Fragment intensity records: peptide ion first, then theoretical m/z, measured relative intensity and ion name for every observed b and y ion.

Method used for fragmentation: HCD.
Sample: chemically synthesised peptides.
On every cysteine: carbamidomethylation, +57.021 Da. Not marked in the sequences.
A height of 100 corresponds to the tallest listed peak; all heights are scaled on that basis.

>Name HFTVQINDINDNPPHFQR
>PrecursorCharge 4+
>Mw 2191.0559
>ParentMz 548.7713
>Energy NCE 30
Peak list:
175.119: 16 "y_1"; 285.135: 37 "b_2"; 294.156: 3 "y_4++"; 303.178: 10 "y_2";
307.158: 19 "b_5++"; 342.682: 9 "y_5++"; 363.700: 2 "b_6++"; 386.182: 25 "b_3";
391.209: 67 "y_6++"; 448.230: 19 "y_7++"; 450.246: 22 "y_3"; 478.235: 6 "b_8++";
485.251: 55 "b_4"; 505.744: 11 "y_8++"; 562.765: 53 "y_9++"; 587.305: 11 "y_4";
613.309: 100 "b_5"; 619.307: 19 "y_10++"; 676.821: 21 "y_11++"; 684.358: 43 "y_5";
726.393: 21 "b_6"; 733.842: 18 "y_12++"; 781.410: 91 "y_6"; 790.384: 7 "y_13++";
840.436: 2 "b_7"; 895.453: 18 "y_7"; 955.463: 17 "b_8"; 1010.480: 12 "y_8";
1124.523: 10 "y_9"

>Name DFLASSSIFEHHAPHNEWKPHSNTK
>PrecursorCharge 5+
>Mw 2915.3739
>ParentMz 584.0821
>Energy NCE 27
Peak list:
147.113: 9 "y_1"; 248.160: 5 "y_2"; 263.103: 100 "b_2"; 342.177: 16 "y_6++";
376.187: 31 "b_3"; 376.193: 31 "y_9+++"; 447.224: 8 "b_4"; 492.244: 10 "y_12+++";
499.264: 15 "y_8++"; 534.256: 5 "b_5"; 561.610: 7 "y_14+++"; 607.296: 14 "y_15+++";
620.807: 11 "y_10++"; 650.310: 13 "y_16+++"; 683.347: 22 "y_6"; 699.333: 49 "y_17+++";
737.028: 18 "y_18+++"; 737.863: 19 "y_12++"; 766.038: 28 "y_19+++"; 795.049: 64 "y_20+++";
824.060: 89 "y_21+++"; 841.911: 11 "y_14++"; 847.739: 32 "y_22+++"

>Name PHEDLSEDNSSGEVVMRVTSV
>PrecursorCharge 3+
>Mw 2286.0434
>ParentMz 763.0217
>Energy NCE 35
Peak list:
118.086: 10 "y_1"; 205.118: 27 "y_2"; 235.119: 74 "b_2"; 340.156: 6 "b_6++";
364.162: 10 "b_3"; 479.188: 39 "b_4"; 561.336: 21 "y_5"; 562.728: 8 "b_10++";
592.273: 36 "b_5"; 679.305: 15 "b_6"; 692.376: 75 "y_6"; 791.444: 100 "y_7";
808.347: 18 "b_7"; 890.513: 57 "y_8"; 923.374: 32 "b_8"; 941.915: 5 "b_17++";
1019.555: 17 "y_9"; 1037.417: 15 "b_9"; 1076.577: 38 "y_10"; 1124.449: 7 "b_10";
1163.609: 18 "y_11"; 1397.545: 8 "b_13"

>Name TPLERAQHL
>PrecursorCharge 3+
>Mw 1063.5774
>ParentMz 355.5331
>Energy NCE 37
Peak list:
132.102: 67 "y_1"; 199.108: 17 "b_2"; 269.161: 100 "y_2"; 377.204: 51 "y_6++";
433.746: 27 "y_7++"; 624.358: 18 "y_5"; 668.373: 56 "b_6"; 753.400: 87 "y_6";
866.484: 59 "y_7"